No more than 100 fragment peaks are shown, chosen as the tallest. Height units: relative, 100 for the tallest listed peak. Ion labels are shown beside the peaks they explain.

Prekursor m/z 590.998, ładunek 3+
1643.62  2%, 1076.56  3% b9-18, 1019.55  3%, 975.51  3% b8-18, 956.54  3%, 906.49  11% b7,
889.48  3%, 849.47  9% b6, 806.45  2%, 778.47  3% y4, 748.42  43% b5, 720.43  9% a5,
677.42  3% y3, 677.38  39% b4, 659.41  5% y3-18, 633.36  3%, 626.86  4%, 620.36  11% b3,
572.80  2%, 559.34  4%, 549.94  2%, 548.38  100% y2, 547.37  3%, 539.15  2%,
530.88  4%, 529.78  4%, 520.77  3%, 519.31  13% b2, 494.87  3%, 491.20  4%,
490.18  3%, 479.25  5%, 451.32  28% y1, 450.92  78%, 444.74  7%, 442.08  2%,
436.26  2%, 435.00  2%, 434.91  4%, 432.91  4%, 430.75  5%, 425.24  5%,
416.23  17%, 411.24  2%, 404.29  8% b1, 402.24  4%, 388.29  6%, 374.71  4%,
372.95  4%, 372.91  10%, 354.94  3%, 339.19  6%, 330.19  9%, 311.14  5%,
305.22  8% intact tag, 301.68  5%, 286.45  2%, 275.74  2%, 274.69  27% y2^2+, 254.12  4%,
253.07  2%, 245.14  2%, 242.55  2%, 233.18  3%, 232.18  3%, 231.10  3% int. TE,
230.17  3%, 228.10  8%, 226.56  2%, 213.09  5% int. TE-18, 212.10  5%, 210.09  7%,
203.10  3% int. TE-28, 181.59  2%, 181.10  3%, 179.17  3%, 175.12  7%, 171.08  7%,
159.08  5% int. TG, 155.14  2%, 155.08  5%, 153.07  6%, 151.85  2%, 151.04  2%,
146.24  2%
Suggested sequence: [+304.2071]-VDTGATGSTEPK[+304.2071]
Assignment confidence: 99%
Alternative assignments: n/a
Calculated monoisotopic mass: 1769.9656 Da
Backbone bonds with an ion: 11 of 11
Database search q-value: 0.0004
Source protein: G protein-regulated inducer of neurite outgrowth 1 (Gprin1, Q3UNH4)
Protein positions: 551-562
Protein's organism: Mus musculus
Precursor neutral mass: 1769.972 Da

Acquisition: The sample was prepared from Mus musculus. The study examines how protein solubility changes in the mouse hippocampus during aging, profiling soluble and insoluble protein fractions. Samples from different ages and fractions were labelled with 18-plex TMT, pooled, and fractionated by basic pH reverse phase chromatography, so each run holds all conditions. Experimental condition: run type: fraction series; material: hippocampus; fraction: 34. The proteins underwent trypsin digestion. MS instrument: Orbitrap Exploris 480 | fragmentation: HCD.